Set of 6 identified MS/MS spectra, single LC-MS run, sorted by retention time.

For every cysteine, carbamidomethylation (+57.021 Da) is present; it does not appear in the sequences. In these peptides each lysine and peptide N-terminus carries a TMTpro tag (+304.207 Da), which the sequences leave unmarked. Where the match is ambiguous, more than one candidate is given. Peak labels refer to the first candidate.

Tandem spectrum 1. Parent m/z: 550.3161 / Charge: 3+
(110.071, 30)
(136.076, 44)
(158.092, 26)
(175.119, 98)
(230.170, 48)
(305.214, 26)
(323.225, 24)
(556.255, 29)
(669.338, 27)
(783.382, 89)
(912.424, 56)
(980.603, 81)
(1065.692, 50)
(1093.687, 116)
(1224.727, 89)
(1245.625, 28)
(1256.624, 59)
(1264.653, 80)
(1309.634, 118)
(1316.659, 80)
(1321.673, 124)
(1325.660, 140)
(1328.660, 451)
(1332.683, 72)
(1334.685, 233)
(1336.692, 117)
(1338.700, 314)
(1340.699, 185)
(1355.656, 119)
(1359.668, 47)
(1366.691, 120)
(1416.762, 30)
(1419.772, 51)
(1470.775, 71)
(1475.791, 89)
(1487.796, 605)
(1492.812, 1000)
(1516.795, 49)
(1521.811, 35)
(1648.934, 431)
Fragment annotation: [(175.119, "y1"), (556.255, "y4"), (669.338, "y5"), (783.382, "y6"), (912.424, "y7"), (980.603, "b3"), (1093.687, "b4"), (1224.727, "b5"), (158.092, "y1-NH3"), (1065.692, "a4"), (1648.934, "precursor"), (136.076, "Y immonium"), (305.214, "whole tag")]
Putative peptide: KENLMYSR
Conf.: strong, 90%
PTMs: only the fixed ones; Molecular formula: C60[13C]14H123N15[15N]4O20S; Mass error: +0.1 ppm; Protein's organism: Rattus norvegicus; Neutral mass: 1647.926 Da

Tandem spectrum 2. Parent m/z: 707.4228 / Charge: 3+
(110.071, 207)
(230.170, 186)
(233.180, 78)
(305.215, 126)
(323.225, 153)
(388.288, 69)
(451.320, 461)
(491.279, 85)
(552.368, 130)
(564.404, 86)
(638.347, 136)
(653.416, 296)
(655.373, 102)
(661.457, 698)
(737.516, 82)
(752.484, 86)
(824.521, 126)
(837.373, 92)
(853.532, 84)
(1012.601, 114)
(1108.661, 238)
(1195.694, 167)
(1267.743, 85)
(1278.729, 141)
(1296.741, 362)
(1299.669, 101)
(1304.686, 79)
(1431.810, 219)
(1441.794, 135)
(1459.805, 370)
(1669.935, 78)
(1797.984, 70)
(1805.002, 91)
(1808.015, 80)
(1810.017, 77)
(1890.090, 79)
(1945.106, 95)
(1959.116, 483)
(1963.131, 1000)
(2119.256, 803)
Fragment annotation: [(451.320, "y1"), (564.404, "y2"), (661.457, "y3"), (824.521, "y4"), (1012.601, "y6"), (737.516, "b1"), (1108.661, "b4"), (1195.694, "b5"), (1296.741, "b6"), (1459.805, "b7"), (1669.935, "b9"), (1278.729, "b6-H2O"), (1441.794, "b7-H2O"), (1431.810, "a7"), (305.215, "whole tag")]
Putative peptide: KQQDSTYPIK
Conf.: very strong, 99%
PTMs: only the fixed ones; Molecular formula: C77[13C]21H161N17[15N]6O27; Mass error: +0.3 ppm; Protein's organism: Rattus norvegicus; Neutral mass: 2119.247 Da

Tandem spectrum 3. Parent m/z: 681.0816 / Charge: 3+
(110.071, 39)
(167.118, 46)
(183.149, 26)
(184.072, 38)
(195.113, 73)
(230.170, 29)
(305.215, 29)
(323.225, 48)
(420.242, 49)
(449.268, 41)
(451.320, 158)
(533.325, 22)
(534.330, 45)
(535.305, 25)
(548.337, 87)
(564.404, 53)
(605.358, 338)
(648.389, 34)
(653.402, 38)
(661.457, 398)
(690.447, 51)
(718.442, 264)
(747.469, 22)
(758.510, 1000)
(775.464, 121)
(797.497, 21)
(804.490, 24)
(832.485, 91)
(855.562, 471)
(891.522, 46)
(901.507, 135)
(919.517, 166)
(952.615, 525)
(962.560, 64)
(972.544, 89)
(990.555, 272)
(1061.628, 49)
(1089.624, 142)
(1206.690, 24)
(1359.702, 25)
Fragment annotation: [(451.320, "y1"), (564.404, "y2"), (661.457, "y3"), (758.510, "y4"), (855.562, "y5"), (952.615, "y6"), (449.268, "b2"), (548.337, "b3"), (605.358, "b4"), (718.442, "b5"), (775.464, "b6"), (832.485, "b7"), (919.517, "b8"), (990.555, "b9"), (1089.624, "b10"), (653.402, "y11-H2O^2+"), (901.507, "b8-H2O"), (972.544, "b9-H2O"), (690.447, "a5"), (747.469, "a6"), (804.490, "a7"), (891.522, "a8"), (962.560, "a9"), (1061.628, "a10"), (167.118, "int PP-CO"), (195.113, "int PP"), (305.215, "whole tag")]
Putative peptide: GSVGIGGSAVPPPPIK
Conf.: very strong, 99%
PTMs: only the fixed ones; Molecular formula: C81[13C]14H159N19[15N]4O25; Mass error: +0.1 ppm; Protein's organism: Rattus norvegicus; Neutral mass: 2040.223 Da

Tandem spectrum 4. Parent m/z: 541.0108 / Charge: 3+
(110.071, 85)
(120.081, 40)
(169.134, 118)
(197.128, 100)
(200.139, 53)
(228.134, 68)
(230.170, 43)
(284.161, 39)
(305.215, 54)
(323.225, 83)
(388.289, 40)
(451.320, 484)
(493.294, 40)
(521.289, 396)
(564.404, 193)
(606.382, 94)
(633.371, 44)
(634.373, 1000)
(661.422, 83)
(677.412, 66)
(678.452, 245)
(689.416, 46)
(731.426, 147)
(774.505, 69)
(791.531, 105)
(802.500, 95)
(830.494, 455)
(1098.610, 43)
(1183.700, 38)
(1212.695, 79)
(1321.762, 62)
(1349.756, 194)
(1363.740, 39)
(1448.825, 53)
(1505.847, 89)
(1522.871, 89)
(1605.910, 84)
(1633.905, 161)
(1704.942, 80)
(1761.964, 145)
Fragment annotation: [(451.320, "y1"), (564.404, "y2"), (678.452, "y3"), (791.531, "y4"), (521.289, "b2"), (634.373, "b3"), (731.426, "b4"), (830.494, "b5"), (661.422, "y3-NH3"), (774.505, "y4-NH3"), (493.294, "a2"), (606.382, "a3"), (802.500, "a5"), (169.134, "int PV-CO"), (197.128, "int PV"), (200.139, "int IN-CO"), (228.134, "int IN"), (305.215, "whole tag")]
Putative peptide: SEIPVINLK
Conf.: very strong, 99%
PTMs: only the fixed ones; Molecular formula: C62[13C]14H131N13[15N]4O20; Mass error: -0.1 ppm; Protein's organism: Rattus norvegicus; Neutral mass: 1620.011 Da

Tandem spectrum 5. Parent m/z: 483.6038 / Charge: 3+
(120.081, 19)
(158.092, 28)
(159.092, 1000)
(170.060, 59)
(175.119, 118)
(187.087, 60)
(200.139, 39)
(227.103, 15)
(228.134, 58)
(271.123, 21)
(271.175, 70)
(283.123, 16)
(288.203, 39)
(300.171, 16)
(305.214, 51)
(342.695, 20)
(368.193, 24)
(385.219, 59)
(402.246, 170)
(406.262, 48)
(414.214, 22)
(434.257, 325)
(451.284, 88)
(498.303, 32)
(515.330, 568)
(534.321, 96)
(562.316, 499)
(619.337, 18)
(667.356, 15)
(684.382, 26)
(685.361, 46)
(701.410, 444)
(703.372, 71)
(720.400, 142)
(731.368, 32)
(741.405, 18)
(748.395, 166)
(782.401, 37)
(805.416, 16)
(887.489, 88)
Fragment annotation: [(175.119, "y1"), (288.203, "y2"), (402.246, "y3"), (515.330, "y4"), (701.410, "y5"), (887.489, "y6"), (434.257, "b1"), (562.316, "b2"), (748.395, "b3"), (158.092, "y1-NH3"), (271.175, "y2-NH3"), (385.219, "y3-NH3"), (498.303, "y4-NH3"), (684.382, "y5-NH3"), (342.695, "y5-NH3^2+"), (731.368, "b3-NH3"), (406.262, "a1"), (534.321, "a2"), (720.400, "a3"), (200.139, "int LN-CO"), (228.134, "int LN"), (300.171, "int WL"), (414.214, "int WLN"), (159.092, "W immonium"), (305.214, "whole tag")]
Putative peptide: EQWWLNLR
Conf.: very strong, 99%
PTMs: only the fixed ones; Molecular formula: C62[13C]7H102N16[15N]2O16; Mass error: -0.1 ppm; Protein's organism: Rattus norvegicus; Neutral mass: 1447.790 Da

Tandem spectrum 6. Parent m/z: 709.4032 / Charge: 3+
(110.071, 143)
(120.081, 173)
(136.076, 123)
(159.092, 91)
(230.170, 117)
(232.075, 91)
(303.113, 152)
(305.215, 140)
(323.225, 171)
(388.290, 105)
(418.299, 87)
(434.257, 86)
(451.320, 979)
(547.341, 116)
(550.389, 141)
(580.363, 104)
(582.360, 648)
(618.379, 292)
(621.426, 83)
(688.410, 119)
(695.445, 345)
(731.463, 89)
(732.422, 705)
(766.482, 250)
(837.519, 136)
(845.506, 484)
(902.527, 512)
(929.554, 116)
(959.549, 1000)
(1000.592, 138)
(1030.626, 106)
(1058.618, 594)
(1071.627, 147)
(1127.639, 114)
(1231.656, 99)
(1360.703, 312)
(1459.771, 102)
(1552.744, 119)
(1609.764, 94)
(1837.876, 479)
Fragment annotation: [(451.320, "y1"), (582.360, "y2"), (695.445, "y3"), (766.482, "y4"), (837.519, "y5"), (434.257, "b1"), (547.341, "b2"), (618.379, "b3"), (732.422, "b4"), (845.506, "b5"), (902.527, "b6"), (959.549, "b7"), (1058.618, "b8"), (1030.626, "a8"), (232.075, "int CA"), (303.113, "int CAA"), (305.215, "whole tag")]
Putative peptide: ELANLGGVCAAALMK
Conf.: very strong, 99%
PTMs: only the fixed ones; Molecular formula: C80[13C]14H162N20[15N]4O26S2; Mass error: -0.3 ppm; Neutral mass: 2125.188 Da

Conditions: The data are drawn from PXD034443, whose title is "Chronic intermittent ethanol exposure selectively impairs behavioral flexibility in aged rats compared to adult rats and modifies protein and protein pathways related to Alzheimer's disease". Derived from Rattus norvegicus. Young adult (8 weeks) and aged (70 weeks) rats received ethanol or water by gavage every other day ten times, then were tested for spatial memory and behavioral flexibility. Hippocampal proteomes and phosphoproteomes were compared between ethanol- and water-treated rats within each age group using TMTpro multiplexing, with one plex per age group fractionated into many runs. Experimental condition: material: hippocampus; time: young adult (8 weeks old at start); tmt mix: ethanol gavage and water gavage rats; fraction: 11. Protease for the digest: trypsin. The instrument used was Q Exactive HF.